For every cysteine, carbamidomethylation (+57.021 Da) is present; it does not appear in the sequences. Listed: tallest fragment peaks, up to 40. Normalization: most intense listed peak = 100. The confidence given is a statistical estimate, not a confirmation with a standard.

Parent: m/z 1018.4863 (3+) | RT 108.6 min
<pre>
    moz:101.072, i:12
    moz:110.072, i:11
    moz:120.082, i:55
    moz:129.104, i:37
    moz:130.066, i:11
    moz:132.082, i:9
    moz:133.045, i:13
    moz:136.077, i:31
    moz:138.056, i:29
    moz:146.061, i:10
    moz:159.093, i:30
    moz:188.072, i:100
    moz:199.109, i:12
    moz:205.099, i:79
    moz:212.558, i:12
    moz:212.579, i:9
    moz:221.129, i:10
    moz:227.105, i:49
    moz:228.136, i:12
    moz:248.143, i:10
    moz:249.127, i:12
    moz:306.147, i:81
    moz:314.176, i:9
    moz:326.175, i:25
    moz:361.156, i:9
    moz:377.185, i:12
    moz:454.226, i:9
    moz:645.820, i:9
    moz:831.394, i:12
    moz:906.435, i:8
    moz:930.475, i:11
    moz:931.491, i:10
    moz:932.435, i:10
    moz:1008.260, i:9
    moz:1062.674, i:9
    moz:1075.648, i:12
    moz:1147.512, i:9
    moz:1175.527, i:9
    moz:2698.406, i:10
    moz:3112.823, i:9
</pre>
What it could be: {"M(+15.99)ISRTPEVTCVVVDVSQDDPEVQFTW": "tentative"}
Labelled peaks: 101.072 -> Imm-Q | 120.082 -> Imm-F | 133.045 -> Imm-C(cam) | 159.093 -> Imm-W | 205.099 -> y1 | 306.147 -> y2 | 326.175 -> internal PEV | 361.156 -> internal VTC | 377.185 -> internal QFT | 645.820 -> b11^2 | 831.394 -> b7 | 906.435 -> y7 | 930.475 -> b8

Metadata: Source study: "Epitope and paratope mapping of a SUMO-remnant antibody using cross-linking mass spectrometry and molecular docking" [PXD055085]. The sample analysed here came from Oryctolagus sp. 'Rabbit_OD'. Sample conditions: material: purified SUMO-remnant antibody; treatment: cross-linked with NQTGG peptide (DSS). Cleavage enzyme: chymotrypsin.